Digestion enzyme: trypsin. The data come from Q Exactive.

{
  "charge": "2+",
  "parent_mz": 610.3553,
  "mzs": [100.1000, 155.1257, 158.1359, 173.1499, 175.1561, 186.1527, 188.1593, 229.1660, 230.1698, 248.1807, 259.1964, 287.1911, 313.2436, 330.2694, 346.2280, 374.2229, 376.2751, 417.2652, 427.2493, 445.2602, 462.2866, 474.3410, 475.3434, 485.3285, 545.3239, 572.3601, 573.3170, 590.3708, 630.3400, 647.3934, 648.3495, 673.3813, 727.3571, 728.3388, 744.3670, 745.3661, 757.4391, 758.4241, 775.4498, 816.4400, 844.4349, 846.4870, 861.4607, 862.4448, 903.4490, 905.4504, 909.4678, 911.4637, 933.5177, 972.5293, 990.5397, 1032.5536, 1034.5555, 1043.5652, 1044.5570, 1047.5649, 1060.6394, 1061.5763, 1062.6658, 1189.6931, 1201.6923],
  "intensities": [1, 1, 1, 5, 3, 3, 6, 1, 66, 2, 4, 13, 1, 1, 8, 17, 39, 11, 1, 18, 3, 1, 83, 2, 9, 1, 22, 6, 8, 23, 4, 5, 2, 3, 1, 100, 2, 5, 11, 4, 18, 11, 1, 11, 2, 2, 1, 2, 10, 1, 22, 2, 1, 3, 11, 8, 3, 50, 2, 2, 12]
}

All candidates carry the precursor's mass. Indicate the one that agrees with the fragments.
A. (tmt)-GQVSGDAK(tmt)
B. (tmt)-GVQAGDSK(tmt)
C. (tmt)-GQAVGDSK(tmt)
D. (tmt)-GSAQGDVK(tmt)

D, which is (tmt)-GSAQGDVK(tmt). Number of matched b and y ions: 4 for A, 4 for B, 4 for C and 14 for D.

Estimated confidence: 99%
Explained peaks:
| m/z | ion |
|---|---|
| 745.3661 | b6 |
| 475.3434 | y2 |
| 230.1698 | whole tag |
| 376.2751 | y1 |
| 647.3934 | y4 |
| 573.3170 | b4 |
| 445.2602 | b3 |
| 844.4349 | b7 |
| 374.2229 | b2 |
| 287.1911 | b1 |
| 417.2652 | a3 |
| 846.4870 | y6 |
| 775.4498 | y5 |
| 933.5177 | y7 |
| 545.3239 | a4 |
| 346.2280 | a2 |
| 630.3400 | b5 |
| 590.3708 | y3 |
| 758.4241 | y5-NH3 |
| 259.1964 | a1 |
| 816.4400 | a7 |
| 728.3388 | b6-NH3 |
| 727.3571 | b6-H2O |
| 757.4391 | y5-H2O |
| 572.3601 | y3-H2O |
| 427.2493 | b3-H2O |